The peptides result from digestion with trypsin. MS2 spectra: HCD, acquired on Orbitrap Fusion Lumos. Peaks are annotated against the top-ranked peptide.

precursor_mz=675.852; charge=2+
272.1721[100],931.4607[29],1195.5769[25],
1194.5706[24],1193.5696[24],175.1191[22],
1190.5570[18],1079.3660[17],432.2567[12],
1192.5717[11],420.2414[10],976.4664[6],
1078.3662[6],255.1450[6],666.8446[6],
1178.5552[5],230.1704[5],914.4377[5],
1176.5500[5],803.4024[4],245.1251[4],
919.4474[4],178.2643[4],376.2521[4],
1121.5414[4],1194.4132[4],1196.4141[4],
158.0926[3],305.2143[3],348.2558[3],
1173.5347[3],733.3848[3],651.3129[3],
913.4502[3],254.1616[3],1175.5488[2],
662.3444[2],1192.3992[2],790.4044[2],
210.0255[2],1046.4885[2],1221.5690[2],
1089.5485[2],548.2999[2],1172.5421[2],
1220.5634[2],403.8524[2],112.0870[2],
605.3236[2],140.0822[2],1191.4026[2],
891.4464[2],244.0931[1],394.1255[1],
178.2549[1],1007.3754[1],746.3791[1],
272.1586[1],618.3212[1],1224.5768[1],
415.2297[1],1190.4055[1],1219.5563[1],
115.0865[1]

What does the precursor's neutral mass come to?
Evaluating 2 × (m/z − 1.00728) gives 1349.689 Da.

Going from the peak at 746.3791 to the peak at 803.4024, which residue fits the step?
The gap amounts to 57.0233; the matching residue is glycine (G) at residue mass 57.0215.

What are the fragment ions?
m/z 931.46: y10
m/z 175.12: y1
m/z 432.26: y4
m/z 420.24: b1
m/z 976.47: b8
m/z 666.84: precursor-H2O^2+
m/z 914.44: y10-NH3
m/z 803.40: y9
m/z 245.13: y2-NH3
m/z 919.45: b7
m/z 158.09: y1-NH3
m/z 305.21: intact tag
m/z 733.38: b5
m/z 913.45: y10-H2O
m/z 662.34: b4
m/z 790.40: b6
m/z 1089.55: b9
m/z 548.30: b2
m/z 112.09: imm R-NH3
m/z 605.32: b3
m/z 891.45: a7
m/z 244.09: internal GEG
m/z 746.38: y8
m/z 618.32: y6
m/z 415.23: y4-NH3

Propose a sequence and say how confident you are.
(tmtpro)-DQGGAGEGLSR
Confidence in the match: 0.99